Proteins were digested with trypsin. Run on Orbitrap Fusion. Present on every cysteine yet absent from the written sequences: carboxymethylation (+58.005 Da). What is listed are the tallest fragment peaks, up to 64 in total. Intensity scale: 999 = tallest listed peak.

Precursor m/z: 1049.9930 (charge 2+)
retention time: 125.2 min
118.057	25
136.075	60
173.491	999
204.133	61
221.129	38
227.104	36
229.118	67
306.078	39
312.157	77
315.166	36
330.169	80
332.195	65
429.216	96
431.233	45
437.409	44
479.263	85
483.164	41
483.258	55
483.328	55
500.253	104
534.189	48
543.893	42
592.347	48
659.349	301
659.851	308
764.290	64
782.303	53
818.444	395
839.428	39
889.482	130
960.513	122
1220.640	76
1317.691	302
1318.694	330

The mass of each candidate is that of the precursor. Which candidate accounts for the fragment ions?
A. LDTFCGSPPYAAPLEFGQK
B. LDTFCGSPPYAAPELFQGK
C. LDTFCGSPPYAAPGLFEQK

Choice B, LDTFCGSPPYAAPELFQGK. The number of matched b and y ions is 11 for A, 13 for B and 9 for C.

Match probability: 0.99
Annotation: {"818.444": "y7", "1318.694": "y12 M+1", "659.851": "y12(2+) M+1", "1317.691": "y12", "659.349": "y12(2+)", "889.482": "y8", "960.513": "y9", "500.253": "int. PPYAA", "429.216": "int. PPYA", "479.263": "y4", "330.169": "b3", "312.157": "b3-H2O", "1220.640": "y11", "229.118": "b2", "332.195": "y3", "764.290": "b7-H2O", "204.133": "y2", "136.075": "imm Y", "782.303": "b7", "592.347": "y5", "306.078": "int. CGS", "227.104": "int. PE", "315.166": "y3-NH3"}